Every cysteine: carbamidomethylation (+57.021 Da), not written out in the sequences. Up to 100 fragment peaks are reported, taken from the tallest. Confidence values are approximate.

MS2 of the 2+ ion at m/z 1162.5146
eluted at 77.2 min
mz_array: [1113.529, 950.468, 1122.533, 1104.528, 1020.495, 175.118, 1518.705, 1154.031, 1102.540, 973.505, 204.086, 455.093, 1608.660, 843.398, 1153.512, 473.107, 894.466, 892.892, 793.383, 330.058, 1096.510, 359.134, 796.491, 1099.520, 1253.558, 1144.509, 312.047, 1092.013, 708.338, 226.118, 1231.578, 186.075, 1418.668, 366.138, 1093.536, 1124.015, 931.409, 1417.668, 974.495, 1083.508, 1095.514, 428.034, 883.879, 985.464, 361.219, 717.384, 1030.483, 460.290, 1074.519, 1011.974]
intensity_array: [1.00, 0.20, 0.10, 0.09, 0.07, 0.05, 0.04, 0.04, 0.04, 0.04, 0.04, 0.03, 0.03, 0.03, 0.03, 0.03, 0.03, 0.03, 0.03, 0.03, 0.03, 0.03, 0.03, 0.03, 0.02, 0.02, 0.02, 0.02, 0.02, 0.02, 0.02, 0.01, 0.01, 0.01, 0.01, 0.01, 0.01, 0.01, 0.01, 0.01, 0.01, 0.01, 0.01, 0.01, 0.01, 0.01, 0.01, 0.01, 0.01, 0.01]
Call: GEAS[+79.9663]PQRTWEEQQQEVVSR (very high, 99%)
Molecular formula: C93H147N30O38P; Mass error: -3.6 ppm; Cleavages seen: 10 of 18; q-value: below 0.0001
Peak annotations:
y1	175.118
int PQ	226.118
y3	361.219
y4	460.290
b7-H3PO4	708.338
y6	717.384
b15-H3PO4²⁺	883.879
y15²⁺	950.468
y8	973.505
y17-H3PO4²⁺	1020.495
y9	1102.540
parent-H3PO4²⁺	1113.529
parent-H2O²⁺	1153.512
y10	1231.578
b11-H3PO4	1253.558
y11	1417.668
y11+i	1418.668
y12	1518.705

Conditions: Species listed for the study: Macaca mulatta and Rattus norvegicus. The study develops an antibody-free, single-shot LC-MS/MS method to profile phosphorylation across the whole heat-stable tau protein, first in young versus aged rat frontal cortex and then in rhesus macaque prefrontal cortex. Macaques of different ages, young (<18 years) and aged (>18 years), including an aged animal with known low tau phosphorylation, were analysed. Each sample was run as total lysate and after TiO2 phosphopeptide enrichment, using either DTT or TCEP reduction. Cleavage enzyme: trypsin. MS instrument: Q Exactive.